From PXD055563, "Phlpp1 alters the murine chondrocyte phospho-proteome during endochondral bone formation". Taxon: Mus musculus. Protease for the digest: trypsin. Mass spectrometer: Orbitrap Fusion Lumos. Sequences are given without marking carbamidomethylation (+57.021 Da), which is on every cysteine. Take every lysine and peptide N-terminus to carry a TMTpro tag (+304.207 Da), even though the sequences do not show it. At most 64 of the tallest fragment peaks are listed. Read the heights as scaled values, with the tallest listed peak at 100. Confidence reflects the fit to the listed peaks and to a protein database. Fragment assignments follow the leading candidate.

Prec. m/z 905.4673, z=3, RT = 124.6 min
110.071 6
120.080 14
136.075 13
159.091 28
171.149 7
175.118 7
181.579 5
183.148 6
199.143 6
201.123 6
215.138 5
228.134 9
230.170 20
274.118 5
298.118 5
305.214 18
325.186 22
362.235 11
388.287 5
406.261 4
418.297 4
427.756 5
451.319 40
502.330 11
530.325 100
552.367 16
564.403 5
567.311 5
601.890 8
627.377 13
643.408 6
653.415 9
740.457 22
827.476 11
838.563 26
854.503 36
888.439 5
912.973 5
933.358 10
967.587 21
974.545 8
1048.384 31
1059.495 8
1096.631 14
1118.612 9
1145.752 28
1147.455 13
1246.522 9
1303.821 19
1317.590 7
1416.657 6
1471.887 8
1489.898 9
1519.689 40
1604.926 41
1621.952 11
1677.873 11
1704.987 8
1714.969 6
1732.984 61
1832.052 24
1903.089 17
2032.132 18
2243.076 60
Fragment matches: y14 = 1519.689, b1 +G = 362.235, b3 +PA = 530.325, b4 +P = 627.377, b5 +L = 740.457, b6 +N = 854.503, b7 +L = 967.587, b8 +E = 1096.631, b13 = 1677.873, b18 = 2243.076, a3 = 502.330, internal PLN = 325.186, internal PLNLE = 567.311, immonium F = 120.080, immonium Y = 136.075, intact tag = 305.214
Peptide call: GPAPLNLEVPAYEFTSDDVVVVG and a sodium ion in place of a proton (+21.982 Da), position not fixed by the fragments (40%)
Observed mass: 2713.380 Da